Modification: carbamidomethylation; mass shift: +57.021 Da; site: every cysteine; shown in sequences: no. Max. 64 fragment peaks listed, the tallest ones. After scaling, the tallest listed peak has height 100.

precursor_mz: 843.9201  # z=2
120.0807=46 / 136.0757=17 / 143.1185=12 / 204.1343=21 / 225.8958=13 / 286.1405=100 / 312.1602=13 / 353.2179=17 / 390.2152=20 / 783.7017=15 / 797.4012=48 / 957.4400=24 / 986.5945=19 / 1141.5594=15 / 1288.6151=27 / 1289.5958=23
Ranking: {"LDGIFLACPYFWGK": 0.50, "IDGIFLACPYFWGK": 0.50}
Observed mass: 1685.826 Da
Explained peaks (top candidate): 120.0807 imm. F; 136.0757 imm. Y; 204.1343 y2; 286.1405 b3; 390.2152 y3; 797.4012 y6; 957.4400 y7; 1141.5594 y9; 1288.6151 y10

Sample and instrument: The sample material stems from Solanum lycopersicum. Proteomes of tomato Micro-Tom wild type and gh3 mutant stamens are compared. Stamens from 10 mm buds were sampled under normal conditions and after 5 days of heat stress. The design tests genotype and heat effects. The protease here was trypsin. The peptides were measured on Q Exactive.